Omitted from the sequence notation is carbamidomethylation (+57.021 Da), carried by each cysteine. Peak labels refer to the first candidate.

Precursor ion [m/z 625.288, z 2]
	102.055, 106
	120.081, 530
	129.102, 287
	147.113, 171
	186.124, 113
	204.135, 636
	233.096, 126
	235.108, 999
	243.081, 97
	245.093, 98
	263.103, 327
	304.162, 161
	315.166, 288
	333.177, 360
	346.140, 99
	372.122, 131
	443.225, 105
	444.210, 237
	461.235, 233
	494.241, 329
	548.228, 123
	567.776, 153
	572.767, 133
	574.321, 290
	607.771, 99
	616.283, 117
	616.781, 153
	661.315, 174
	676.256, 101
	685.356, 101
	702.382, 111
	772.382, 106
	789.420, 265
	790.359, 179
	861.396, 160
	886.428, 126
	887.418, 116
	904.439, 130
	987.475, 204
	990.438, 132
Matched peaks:
* 102.055 = E immonium
* 235.108 = b2
* 304.162 = y2
* 346.140 = b3-H2O
* 616.283 = p-H2O(2+)
* 616.781 = p-NH3(2+)
* 886.428 = y7
Shortlist:
  YAEDLEQPER, 0.90
Cleavages seen: 3 of 9
Protein match: SAM and SH3 domain-containing protein 1 (Sash1, P59808)
Position in protein: 1113-1122
Taxon: Mus musculus
Order not shown by the fragments: Y1-A2, D4-P8, E9-R10
Probable co-eluting peptide: EMEAELEDER, 2+, precursor 625.76. Ions: y4 548.228, y5 661.315, y6 790.359, y7 861.396, y8 990.438

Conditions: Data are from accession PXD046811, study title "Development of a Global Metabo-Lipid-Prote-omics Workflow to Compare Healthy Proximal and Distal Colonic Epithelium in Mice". The sample was sourced from Mus musculus. Experimental condition: genotype: wild type; health: healthy. The digestion used trypsin. Measured on Q Exactive HF-X (HCD).